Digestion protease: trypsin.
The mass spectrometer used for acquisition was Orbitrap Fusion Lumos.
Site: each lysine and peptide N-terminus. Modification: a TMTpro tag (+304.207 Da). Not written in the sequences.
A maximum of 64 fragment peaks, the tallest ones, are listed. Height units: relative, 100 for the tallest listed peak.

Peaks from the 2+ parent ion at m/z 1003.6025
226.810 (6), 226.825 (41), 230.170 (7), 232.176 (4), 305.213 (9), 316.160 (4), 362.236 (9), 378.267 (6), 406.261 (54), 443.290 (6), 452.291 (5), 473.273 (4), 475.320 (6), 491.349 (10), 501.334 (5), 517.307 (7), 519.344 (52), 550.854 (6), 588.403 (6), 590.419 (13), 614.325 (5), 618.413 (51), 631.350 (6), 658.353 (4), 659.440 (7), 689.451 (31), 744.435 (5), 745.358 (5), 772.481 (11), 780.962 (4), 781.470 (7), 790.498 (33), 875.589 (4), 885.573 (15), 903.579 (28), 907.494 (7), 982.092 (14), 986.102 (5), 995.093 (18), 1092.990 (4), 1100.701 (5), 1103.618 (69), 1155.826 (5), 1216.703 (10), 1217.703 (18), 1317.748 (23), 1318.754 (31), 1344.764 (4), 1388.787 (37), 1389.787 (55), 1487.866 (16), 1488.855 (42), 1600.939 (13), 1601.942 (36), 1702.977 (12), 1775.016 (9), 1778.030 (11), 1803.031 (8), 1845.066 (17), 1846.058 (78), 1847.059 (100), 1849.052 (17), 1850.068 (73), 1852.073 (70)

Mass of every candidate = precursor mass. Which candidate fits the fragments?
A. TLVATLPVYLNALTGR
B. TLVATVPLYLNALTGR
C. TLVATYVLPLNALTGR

Answer: A
Count of matched b and y ions: 16 for A, 14 for B and 13 for C.

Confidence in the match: almost certain
Annotation: 517.307 y5, 631.350 y6 +N, 744.435 y7 +L, 907.494 y8 +Y, 1103.618 y10 +PV, 1216.703 y11 +L, 1317.748 y12 +T, 1388.787 y13 +A, 1487.866 y14 +V, 1600.939 y15 +L, 406.261 b1 +T, 519.344 b2 +L, 618.413 b3 +V, 689.451 b4 +A, 790.498 b5 +T, 903.579 b6 +L, 316.160 y3-NH3, 614.325 y6-NH3, 501.334 b2-H2O, 772.481 b5-H2O, 885.573 b6-H2O, 378.267 a1, 491.349 a2, 590.419 a3, 875.589 a6, 995.093 p-NH3++, 473.273 LPVY internal, 658.353 PVYLNA internal, 305.213 intact tag, 1318.754 y12 isotope, 1389.787 y13 isotope